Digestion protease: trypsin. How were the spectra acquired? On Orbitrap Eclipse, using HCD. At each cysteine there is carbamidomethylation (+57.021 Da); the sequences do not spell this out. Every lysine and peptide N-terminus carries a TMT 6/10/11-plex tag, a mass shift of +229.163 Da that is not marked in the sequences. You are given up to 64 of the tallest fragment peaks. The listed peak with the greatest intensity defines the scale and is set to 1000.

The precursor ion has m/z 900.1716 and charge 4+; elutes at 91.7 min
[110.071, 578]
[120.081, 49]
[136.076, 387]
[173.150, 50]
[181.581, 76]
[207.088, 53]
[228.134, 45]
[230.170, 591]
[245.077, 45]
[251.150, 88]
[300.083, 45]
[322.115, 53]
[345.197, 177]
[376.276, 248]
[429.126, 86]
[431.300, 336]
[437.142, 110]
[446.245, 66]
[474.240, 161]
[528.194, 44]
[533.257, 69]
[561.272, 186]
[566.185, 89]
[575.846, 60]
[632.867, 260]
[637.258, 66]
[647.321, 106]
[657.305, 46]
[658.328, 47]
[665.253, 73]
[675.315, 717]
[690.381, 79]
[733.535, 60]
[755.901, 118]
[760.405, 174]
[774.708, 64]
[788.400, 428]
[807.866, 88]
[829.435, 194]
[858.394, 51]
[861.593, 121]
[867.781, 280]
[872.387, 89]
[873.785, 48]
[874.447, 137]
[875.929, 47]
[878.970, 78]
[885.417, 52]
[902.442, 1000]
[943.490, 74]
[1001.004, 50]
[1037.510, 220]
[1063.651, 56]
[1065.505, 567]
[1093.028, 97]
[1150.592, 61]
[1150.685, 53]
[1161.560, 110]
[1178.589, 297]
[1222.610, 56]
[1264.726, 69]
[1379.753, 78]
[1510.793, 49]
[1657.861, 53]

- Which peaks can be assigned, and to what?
  376.276 (y1+ +K) | 733.535 (y2+ +K) | 861.593 (y3+ +Q) | 431.300 (y3++) | 1063.651 (y5+ +SD) | 1150.685 (y6+ +S) | 575.846 (y6++) | 1264.726 (y7+ +N) | 632.867 (y7++) | 1379.753 (y8+ +D) | 690.381 (y8++) | 1510.793 (y9+ +M) | 755.901 (y9++) | 1657.861 (y10+ +F) | 829.435 (y10++) | 878.970 (y11++ +V) | 943.490 (y12++ +E) | 1001.004 (y13++ +D) | 345.197 (b1+ +D) | 474.240 (b2+ +E) | 561.272 (b3+ +S) | 675.315 (b4+ +N) | 788.400 (b5+ +L) | 902.442 (b6+ +N) | 1065.505 (b7+ +Y) | 1178.589 (b8+ +L) | 658.328 (b9++ +H) | 1093.028 (y15-H3PO4++) | 657.305 (b4-H2O+) | 885.417 (b6-NH3+) | 1161.560 (b8-NH3+) | 807.866 (b12-H3PO4++) | 872.387 (b13-H3PO4++) | 446.245 (a2+) | 647.321 (a4+) | 760.405 (a5+) | 874.447 (a6+) | 1037.510 (a7+) | 1150.592 (a8+) | 228.134 (int(NL)) | 245.077 (int(DE)) | 251.150 (int(LH)) | 110.071 (immonium H) | 120.081 (immonium F) | 136.076 (immonium Y) | 230.170 (tag ion)

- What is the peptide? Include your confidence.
  DESNLNYLHS[Phospho]DDEVFMDNSSDQKK
Certainty: secure, 99%
Close rivals: none

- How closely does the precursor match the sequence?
  The calculated value is m/z 900.1719, and the resulting error is -0.4 ppm.

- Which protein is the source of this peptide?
  PH domain-containing protein (PF3D7_1141300, Q8IHV2), residues 217 to 240.

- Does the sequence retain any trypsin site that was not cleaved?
  1 (after K23).

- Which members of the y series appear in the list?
  y1, y2, y3, y5, y6, y7, y8, y9, y10, y11, y12 and y13.